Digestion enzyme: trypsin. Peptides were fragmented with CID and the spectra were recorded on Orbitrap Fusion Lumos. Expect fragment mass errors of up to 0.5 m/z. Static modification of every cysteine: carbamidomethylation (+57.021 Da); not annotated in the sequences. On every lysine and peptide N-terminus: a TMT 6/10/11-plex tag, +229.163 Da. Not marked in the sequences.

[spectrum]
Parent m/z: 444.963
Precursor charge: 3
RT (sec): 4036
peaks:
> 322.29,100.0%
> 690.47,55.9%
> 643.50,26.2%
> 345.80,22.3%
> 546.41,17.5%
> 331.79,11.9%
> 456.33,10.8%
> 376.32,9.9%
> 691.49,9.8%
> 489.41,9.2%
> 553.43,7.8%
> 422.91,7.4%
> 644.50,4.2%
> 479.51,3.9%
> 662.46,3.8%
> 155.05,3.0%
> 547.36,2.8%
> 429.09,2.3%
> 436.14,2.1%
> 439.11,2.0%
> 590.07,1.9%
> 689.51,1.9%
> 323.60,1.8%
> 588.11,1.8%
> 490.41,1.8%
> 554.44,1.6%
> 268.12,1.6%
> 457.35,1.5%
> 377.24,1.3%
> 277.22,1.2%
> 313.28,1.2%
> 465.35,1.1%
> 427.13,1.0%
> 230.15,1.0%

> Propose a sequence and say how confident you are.
LLPHPGLK
Chance of being right: 0.99

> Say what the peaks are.
376.32  y1
489.41  y2
546.41  y3
643.50  y4
322.29  y4 2+
456.33  b2
553.43  b3
690.47  b4
345.80  b4 2+
422.91  b6 2+
479.51  b7 2+
377.24  y1 isotope
457.35  b2 isotope
490.41  y2 isotope
547.36  y3 isotope
554.44  b3 isotope
644.50  y4 isotope
691.49  b4 isotope

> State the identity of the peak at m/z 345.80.
The peak at m/z 345.80 belongs to b4 2+, i.e. the first 4 residues (LLPH), charge 2+.

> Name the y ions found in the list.
y1, y2, y3 and y4.

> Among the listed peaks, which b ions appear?
b2, b3, b4, b6 and b7.

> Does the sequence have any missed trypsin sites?
No missed sites.